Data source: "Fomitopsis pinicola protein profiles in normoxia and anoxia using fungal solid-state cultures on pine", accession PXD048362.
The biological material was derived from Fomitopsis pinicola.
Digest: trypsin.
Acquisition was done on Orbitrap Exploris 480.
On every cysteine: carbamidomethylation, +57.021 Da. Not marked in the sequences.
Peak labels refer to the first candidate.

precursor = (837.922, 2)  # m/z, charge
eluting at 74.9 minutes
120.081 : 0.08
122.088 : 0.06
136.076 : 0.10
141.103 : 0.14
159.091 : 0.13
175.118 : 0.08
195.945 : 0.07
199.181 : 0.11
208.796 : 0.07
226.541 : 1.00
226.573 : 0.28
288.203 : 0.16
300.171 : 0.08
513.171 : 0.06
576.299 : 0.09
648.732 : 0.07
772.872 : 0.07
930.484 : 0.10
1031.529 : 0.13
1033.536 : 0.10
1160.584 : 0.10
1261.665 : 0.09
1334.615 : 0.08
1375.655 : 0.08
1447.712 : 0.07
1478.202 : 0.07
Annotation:
y1: 175.118
y2: 288.203
y8: 930.484
y9: 1031.529
y10: 1160.584
y12: 1375.655
b2: 300.171
y13-NH3++: 772.872
Imm-W: 159.091
What it could be:
#1 IWNTETGEELVDLR [90%]
PTMs: none
Calculated mass: 1673.8261 Da
Matched intensity: 27%
Neutral mass: 1673.829 Da